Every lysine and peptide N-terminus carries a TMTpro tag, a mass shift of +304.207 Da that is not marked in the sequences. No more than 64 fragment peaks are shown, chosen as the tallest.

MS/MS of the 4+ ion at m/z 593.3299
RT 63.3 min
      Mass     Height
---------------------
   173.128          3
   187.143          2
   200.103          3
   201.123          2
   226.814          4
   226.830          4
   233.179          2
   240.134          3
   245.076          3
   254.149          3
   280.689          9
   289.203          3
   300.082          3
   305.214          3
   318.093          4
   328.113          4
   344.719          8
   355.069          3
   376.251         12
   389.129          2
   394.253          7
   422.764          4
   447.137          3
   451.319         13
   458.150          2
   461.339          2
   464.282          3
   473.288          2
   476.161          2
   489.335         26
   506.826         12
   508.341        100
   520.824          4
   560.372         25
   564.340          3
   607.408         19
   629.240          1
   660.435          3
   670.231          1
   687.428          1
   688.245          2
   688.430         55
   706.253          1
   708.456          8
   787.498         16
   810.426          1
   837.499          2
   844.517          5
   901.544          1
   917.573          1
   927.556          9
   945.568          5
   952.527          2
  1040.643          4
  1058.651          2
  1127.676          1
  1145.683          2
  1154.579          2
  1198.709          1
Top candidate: AIAQVGTISAN[+0.9840]SDETVGK (fairly confident, 95%)
Chemical formula: C89[13C]14H174N22[15N]4O36; Theoretical neutral mass: 2369.2935 Da; Precursor error: -1.3 ppm; Explained intensity: 78%; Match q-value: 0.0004; Neutral mass: 2369.290 Da
Explained peaks: 173.128: int(IS-28), 200.103: int(AQ), 201.123: int(IS), 245.076: int(DE), 300.082: int(N[+0.9840]SD-18), 305.214: intact tag, 318.093: int(N[+0.9840]SD), 376.251: b1, 389.129: int(AN[+0.9840]SD), 447.137: int(N[+0.9840]SDE), 451.319: y1, 461.339: a2, 489.335: b2, 508.341: y2, 560.372: b3, 607.408: y3, 660.435: a4, 688.430: b4, 708.456: y4, 787.498: b5, 837.499: y5, 844.517: b6, 917.573: a7, 927.556: b7-18, 945.568: b7, 952.527: y6, 1040.643: b8-18, 1058.651: b8, 1127.676: b9-18, 1145.683: b9, 1154.579: y8, 1198.709: b10-18

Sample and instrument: The protein sample was treated with trypsin for digestion. Instrument: Orbitrap Fusion Lumos.